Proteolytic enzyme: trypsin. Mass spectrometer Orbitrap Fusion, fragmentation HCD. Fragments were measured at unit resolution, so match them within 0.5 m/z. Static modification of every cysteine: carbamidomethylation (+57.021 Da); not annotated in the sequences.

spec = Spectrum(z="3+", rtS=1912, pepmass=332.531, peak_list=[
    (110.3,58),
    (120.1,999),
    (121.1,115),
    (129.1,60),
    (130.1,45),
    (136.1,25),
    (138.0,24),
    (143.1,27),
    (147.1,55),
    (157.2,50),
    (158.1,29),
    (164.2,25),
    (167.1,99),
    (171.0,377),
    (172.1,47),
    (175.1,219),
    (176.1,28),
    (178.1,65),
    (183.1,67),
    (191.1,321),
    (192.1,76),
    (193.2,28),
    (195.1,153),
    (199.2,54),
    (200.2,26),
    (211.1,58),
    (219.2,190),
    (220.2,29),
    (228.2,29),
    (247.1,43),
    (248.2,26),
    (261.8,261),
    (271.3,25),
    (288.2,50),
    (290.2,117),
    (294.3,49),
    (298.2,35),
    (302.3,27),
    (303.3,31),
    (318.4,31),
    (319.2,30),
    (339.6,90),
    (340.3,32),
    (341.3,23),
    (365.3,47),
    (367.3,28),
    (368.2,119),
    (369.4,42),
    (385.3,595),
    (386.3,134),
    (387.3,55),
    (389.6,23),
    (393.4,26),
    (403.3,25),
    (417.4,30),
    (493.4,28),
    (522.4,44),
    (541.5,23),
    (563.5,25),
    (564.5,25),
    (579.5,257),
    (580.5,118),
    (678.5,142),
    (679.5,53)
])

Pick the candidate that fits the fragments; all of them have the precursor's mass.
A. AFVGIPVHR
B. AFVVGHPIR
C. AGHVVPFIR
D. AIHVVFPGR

Answer: B, AFVVGHPIR.

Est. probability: 99%
Assigned peaks: 120.1 [Imm-F], 175.1 [y1 or y4^3+], 191.1 [a2], 219.2 [b2], 261.8 [y4^2+], 288.2 [y2], 290.2 [y5^2+ or a3], 318.4 [b3], 339.6 [y6^2+], 368.2 [y3-NH3], 369.4 [y3-NH3 isotope], 385.3 [y3], 386.3 [y3 isotope], 417.4 [b4], 522.4 [y4], 579.5 [y5], 580.5 [y5 isotope], 678.5 [y6], 679.5 [y6 isotope]